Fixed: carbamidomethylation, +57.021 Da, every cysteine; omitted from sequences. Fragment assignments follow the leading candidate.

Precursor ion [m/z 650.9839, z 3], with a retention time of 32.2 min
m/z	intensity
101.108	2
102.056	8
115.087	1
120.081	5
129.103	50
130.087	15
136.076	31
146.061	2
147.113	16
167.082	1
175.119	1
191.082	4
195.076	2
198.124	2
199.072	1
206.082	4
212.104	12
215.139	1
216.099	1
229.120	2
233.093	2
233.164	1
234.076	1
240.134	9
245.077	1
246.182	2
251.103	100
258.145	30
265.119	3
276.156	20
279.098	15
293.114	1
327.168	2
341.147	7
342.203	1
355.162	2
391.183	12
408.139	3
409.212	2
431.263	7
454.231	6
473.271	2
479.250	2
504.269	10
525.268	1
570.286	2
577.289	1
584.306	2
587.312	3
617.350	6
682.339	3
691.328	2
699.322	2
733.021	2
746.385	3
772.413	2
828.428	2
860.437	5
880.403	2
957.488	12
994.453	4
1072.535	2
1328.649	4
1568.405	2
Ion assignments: y(1) +K 147.113, y(2) +E 276.156, y(3) +D 391.183, y(4) +L 504.269, y(5) +L 617.350, y(6) +E 746.385, y(7) +N 860.437, y(8) +P 957.488, y(8)^2+ 479.250, y(11) +KEN 1328.649, y(13)^2+ +SK 772.413, b(2) +DY 279.098, b(3) +E 408.139, b(7) 880.403, b(8) +N 994.453, y(1)-H2O 129.103, y(1)-NH3 130.087, y(2)-H2O 258.145, a(2) 251.103, internal-NP 212.104, internal-LD 229.120, internal-DE 245.077, internal-YE-CO 265.119, internal-YE 293.114, internal-ENP 341.147, internal-LLD 342.203, internal-PNEL 454.231, internal-ESKK 473.271, internal-PNELLD 682.339, imm. K 101.108, imm. E 102.056, imm. Y 136.076
Assignment: DYESKKENPNELLDEK (confidence 99%)
Formula: C83H131N21O33
Error: +4.1 ppm
Backbone bonds with an ion: 12 of 15
From protein: IMP dehydrogenase (FUT82_03890, A0A0B7H1R5)
Precursor neutral mass: 1949.930 Da
Order taken from the database: D1-Y2, S4-K5, K6-E7

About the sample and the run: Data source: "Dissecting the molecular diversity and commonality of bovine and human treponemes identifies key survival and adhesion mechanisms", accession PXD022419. Recorded for this sample: material: cell pellet. Proteolysis: trypsin. Spectra were acquired on Q Exactive.